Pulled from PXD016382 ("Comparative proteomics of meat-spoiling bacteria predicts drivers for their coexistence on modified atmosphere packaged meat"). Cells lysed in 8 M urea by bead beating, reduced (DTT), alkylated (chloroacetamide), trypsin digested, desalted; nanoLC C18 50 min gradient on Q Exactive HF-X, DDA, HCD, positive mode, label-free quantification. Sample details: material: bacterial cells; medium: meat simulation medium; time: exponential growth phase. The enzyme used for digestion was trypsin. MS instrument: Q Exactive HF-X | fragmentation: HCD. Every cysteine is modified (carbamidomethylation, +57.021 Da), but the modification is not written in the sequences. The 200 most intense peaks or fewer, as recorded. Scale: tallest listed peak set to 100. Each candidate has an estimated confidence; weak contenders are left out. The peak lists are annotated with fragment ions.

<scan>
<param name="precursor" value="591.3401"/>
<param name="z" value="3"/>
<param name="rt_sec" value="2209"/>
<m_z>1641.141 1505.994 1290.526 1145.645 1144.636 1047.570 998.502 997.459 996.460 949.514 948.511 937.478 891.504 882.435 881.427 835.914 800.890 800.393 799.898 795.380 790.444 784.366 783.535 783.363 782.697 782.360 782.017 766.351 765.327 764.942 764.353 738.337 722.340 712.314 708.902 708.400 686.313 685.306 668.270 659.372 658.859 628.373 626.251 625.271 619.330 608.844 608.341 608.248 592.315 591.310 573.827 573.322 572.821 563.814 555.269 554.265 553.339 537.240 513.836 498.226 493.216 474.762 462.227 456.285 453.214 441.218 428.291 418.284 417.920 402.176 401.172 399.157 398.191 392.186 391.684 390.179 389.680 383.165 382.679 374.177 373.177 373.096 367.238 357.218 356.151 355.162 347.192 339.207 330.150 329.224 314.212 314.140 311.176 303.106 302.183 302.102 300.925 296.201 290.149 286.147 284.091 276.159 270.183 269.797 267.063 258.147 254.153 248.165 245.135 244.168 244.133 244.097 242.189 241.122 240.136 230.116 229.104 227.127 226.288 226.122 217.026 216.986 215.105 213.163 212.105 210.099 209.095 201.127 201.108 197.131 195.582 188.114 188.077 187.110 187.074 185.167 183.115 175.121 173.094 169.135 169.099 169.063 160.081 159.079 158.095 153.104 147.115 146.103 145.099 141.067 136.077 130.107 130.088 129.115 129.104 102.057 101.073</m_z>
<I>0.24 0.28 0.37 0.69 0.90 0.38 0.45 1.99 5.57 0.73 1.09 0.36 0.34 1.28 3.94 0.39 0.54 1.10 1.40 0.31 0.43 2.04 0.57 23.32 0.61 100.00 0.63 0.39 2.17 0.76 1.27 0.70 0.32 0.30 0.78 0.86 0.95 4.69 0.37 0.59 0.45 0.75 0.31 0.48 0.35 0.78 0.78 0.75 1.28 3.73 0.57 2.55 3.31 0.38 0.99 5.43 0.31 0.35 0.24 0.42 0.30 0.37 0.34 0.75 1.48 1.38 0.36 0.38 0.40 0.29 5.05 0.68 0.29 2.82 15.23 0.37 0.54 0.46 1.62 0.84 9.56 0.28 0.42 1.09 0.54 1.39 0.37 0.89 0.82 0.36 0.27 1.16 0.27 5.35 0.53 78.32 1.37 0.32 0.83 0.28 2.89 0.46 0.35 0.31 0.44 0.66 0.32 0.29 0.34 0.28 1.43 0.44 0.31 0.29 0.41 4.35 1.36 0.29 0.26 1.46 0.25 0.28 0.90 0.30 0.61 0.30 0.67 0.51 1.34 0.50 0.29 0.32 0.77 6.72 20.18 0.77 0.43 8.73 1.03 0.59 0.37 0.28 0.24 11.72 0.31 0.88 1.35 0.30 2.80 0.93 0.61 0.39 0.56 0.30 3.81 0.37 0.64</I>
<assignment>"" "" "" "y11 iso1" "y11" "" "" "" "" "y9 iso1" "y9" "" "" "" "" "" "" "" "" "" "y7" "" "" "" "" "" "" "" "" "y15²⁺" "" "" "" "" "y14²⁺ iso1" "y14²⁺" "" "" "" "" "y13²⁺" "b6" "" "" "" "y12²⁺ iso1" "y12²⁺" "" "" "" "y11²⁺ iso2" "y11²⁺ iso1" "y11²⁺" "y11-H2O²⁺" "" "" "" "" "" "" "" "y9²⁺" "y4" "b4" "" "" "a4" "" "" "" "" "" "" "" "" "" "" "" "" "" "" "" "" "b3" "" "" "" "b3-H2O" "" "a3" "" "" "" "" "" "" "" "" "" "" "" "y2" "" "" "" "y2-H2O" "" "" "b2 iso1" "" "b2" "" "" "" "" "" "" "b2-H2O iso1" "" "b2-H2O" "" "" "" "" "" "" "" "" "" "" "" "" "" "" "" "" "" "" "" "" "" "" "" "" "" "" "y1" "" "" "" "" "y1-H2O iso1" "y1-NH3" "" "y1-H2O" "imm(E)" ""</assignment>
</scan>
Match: DKLVTAPVGTSLKDAEK
Conf.: 0.90
Mods: none; Molecular formula: C77H134N20O27; Cleavages seen: 10 of 16; Source protein: Inosine-5'-monophosphate dehydrogenase (guaB, A0A2R8A4L3); Protein positions: 162-178; Protein's organism: Carnobacterium divergens; Residues the ladder does not order: D1-K2, P7-V8, G9-T10, S11-K13, D14-A15
Probably co-isolated: DADVPMTYDR/2 at m/z 591.77, with y1 175.121, b2 187.074, y2 290.149, b3 302.102, b4 401.172, y3 453.214, b5 498.226, y4 554.265, y5 685.306, y6 782.360, y7 881.427, y8 996.460